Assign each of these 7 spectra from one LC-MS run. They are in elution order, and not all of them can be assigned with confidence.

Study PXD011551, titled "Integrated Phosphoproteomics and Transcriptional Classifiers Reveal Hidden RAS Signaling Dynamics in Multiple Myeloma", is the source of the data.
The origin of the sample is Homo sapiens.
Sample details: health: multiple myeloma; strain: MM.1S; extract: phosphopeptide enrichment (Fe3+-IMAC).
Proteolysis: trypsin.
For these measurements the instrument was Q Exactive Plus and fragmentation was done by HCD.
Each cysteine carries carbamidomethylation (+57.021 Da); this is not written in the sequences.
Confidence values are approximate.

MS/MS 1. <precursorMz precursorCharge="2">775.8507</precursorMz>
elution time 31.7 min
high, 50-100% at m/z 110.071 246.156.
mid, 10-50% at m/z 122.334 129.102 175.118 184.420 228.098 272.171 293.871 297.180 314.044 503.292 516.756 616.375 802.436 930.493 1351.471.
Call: SAS[Phospho]ASHQADIKEAR (prob. 60%) or SASAS[Phospho]HQADIKEAR (prob. 20%) or S[Phospho]ASASHQADIKEAR (prob. 15%)
Positional isomers that this scan does not fully resolve.
Taxon: Homo sapiens | Measured neutral mass: 1549.687 Da
Ion assignments for the leading candidate:
y1 +R 175.12
y2 +A 246.16
y4 +KE 503.29
y5 +I 616.38
y7 +AD 802.44
y8 +Q 930.49
b3-H3PO4 228.10
H immonium 110.07

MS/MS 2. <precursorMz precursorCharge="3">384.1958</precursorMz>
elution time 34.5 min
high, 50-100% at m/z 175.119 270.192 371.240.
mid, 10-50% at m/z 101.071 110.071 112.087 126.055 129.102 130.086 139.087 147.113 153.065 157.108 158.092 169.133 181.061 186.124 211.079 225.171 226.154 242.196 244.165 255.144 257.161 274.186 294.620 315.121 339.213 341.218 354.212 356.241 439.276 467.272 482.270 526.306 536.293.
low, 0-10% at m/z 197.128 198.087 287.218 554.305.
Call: RIS[Phospho]QSQPVR (prob. 90%) or RISQS[Phospho]QPVR (prob. 5%)
Positional isomers that this scan does not fully resolve.
Formula: C44H80N17O17P | Taxon: Homo sapiens | Measured neutral mass: 1149.566 Da | Order not shown by the fragments: R1-I2, S3-Q6
Ion assignments for the leading candidate:
y1 +R 175.12
y2 +V 274.19
y3 +P 371.24
y3++ 186.12
b2 +RI 270.19
y1-H2O 157.11
y1-NH3 158.09
y2-NH3 257.16
y3-NH3 354.21
y4-NH3 482.27
b3-H3PO4 339.21
b4-H3PO4 467.27
b5-H3PO4 554.31
a2 242.20
int PV-CO 169.13
int PV 197.13
Q immonium 101.07
R-NH3 immonium 112.09

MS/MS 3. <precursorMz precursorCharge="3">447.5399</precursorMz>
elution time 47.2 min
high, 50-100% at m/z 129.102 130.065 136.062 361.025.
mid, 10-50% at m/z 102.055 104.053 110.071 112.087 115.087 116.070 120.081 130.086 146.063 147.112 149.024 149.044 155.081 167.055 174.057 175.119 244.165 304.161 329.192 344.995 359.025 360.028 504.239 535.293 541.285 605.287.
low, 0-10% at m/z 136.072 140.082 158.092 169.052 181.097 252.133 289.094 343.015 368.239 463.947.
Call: [Acetyl]-MKRT[Phospho]PTAEER (prob. 95%)
Formula: C51H90N17O21PS | Taxon: Homo sapiens | Measured neutral mass: 1339.598 Da | Order not shown by the fragments: K2-P5, A7-E8
Ion assignments:
y1 +R 175.12
y2 +E 304.16
y4 +AE 504.24
y5 +T 605.29
b1 +[Acetyl]-M 174.06
y1-NH3 158.09
y9-H3PO4++ 535.29
b4-H3PO4 541.29
a1 146.06
E immonium 102.06
M immonium 104.05
R-NH3 immonium 112.09

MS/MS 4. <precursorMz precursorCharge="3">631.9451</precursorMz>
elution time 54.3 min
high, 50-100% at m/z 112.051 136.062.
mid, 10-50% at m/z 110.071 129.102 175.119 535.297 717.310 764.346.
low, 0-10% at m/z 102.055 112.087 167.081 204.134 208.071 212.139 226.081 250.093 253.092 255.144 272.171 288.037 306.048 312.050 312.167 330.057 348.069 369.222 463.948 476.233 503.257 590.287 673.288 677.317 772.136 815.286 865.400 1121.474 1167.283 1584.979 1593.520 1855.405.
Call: RTTSS[Phospho]SDLTTSSSSSGPR (prob. 25%) or RTTS[Phospho]SSDLTTSSSSSGPR (prob. 25%) or RTTSSS[Phospho]DLTTSSSSSGPR (prob. 20%) or RTT[Phospho]SSSDLTTSSSSSGPR (prob. 10%)
Positional isomers that this scan does not fully resolve.
Measured neutral mass: 1892.813 Da
Ion assignments for the leading candidate:
y1 +R 175.12
y2 +P 272.17
y5 +SSG 503.26
y6 +S 590.29
y7 +S 677.32
y8 +S 764.35
y9 +T 865.40
b7 815.29
y2-NH3 255.14
y3-NH3 312.17
b7-H3PO4 717.31
R-NH3 immonium 112.09

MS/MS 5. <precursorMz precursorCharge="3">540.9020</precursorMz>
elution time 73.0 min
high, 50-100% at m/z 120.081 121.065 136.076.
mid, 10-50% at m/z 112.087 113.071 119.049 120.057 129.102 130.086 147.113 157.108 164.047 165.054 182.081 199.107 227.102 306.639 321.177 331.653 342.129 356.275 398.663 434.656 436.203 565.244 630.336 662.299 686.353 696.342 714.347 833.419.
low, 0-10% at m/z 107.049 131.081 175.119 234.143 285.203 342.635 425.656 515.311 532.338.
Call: ASSRVSGS[Phospho]FPEDSSK (prob. 30%) or ASSRVS[Phospho]GSFPEDSSK (prob. 25%) or ASS[Phospho]RVSGSFPEDSSK (prob. 20%) or AS[Phospho]SRVSGSFPEDSSK (prob. 15%)
Positional isomers that this scan does not fully resolve.
Taxon: Homo sapiens | Measured neutral mass: 1619.684 Da
Ion assignments for the leading candidate:
y1 +K 147.11
y2 +S 234.14
y3 +S 321.18
y4 +D 436.20
y5 +E 565.24
y6 +P 662.30
y6++ 331.65
y1-H2O 129.10
y1-NH3 130.09
b8-H3PO4 714.35
a2 131.08
int PED 342.13
R-NH3 immonium 112.09
F immonium 120.08

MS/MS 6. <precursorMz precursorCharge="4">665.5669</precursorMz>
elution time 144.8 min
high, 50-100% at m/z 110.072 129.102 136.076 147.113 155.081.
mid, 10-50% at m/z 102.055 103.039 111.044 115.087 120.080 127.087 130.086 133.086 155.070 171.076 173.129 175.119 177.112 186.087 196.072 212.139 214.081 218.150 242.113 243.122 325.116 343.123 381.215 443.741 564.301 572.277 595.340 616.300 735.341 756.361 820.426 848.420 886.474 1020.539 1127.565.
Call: TS[Phospho]SESIYSRPGSSIPGSPGHTIYAK (prob. 40%) or T[Phospho]SSESIYSRPGSSIPGSPGHTIYAK (prob. 15%) or TSSES[Phospho]IYSRPGSSIPGSPGHTIYAK (prob. 10%) or TSS[Phospho]ESIYSRPGSSIPGSPGHTIYAK (prob. 5%)
Positional isomers that this scan does not fully resolve.
Measured neutral mass: 2658.238 Da
Ion assignments for the leading candidate:
y1 +K 147.11
y2 +A 218.15
y3 +Y 381.22
y5 +TI 595.34
y8 +PGH 886.47
y8++ 443.74
y11 +PGS 1127.57
y11++ 564.30
y1-H2O 129.10
y1-NH3 130.09
b2-H3PO4 171.08
int PGS 242.11
E immonium 102.06
H immonium 110.07
Y immonium 136.08

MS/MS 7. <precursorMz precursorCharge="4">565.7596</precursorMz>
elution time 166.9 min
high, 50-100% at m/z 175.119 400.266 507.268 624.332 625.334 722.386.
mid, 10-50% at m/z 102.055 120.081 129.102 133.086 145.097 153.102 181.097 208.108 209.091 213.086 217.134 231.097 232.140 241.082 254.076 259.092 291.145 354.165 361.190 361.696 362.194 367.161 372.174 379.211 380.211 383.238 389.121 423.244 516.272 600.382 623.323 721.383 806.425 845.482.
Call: EELMSS[Phospho]DLEETAGSTSIPKR (prob. 45%) or EELMS[Phospho]SDLEETAGSTSIPKR (prob. 30%) or EELMSSDLEET[Phospho]AGSTSIPKR (prob. 15%)
Positional isomers that this scan does not fully resolve.
Taxon: Homo sapiens | Measured neutral mass: 2259.009 Da
Ion assignments for the leading candidate:
y1 +R 175.12
y3 +PK 400.27
y5 +SI 600.38
y8 +GST 845.48
y8++ 423.24
b2 +EE 259.09
b3 +L 372.17
y3-NH3 383.24
b2-H2O 241.08
b3-H2O 354.17
a1 102.06
a2 231.10